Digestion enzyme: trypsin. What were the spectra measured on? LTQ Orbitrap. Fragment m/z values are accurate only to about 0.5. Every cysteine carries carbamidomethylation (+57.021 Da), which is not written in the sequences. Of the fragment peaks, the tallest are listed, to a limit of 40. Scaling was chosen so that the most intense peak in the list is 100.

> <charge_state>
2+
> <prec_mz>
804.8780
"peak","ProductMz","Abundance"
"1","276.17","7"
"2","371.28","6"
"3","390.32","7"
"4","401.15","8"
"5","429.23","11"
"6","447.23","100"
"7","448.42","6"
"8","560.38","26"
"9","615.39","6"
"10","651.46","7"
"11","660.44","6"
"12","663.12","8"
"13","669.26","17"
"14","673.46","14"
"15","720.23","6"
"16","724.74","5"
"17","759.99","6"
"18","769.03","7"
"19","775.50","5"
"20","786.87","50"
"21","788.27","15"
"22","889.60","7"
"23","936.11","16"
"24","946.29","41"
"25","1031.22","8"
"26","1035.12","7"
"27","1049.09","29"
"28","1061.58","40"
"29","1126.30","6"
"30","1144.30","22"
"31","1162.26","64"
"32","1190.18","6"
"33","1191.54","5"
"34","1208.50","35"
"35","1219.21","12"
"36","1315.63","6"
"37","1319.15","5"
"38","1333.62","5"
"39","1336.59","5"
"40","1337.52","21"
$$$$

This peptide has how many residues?
A total of 15 residues.

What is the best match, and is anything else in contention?
1. DGVEFDGTDLIGNTR, probability 99%

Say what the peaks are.
ion	m/z
y2	276.17
y3	390.32
b4	401.15
y4-18	429.23
y4	447.23
y4 M+1	448.42
y5	560.38
b6	663.12
y12^2	669.26
y6	673.46
b7	720.23
y7	788.27
b9	936.11
y9	946.29
b10-18	1031.22
b10	1049.09
y10	1061.58
b11-18	1144.30
b11	1162.26
y11	1208.50
b12	1219.21
b13-18	1315.63
b13	1333.62
y12	1337.52

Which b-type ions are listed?
b4, b6, b7, b9, b10, b11, b12 and b13.

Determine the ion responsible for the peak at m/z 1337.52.
The peak at m/z 1337.52 comes from y12, that is, the last 12 residues (EFDGTDLIGNTR), charge 1+.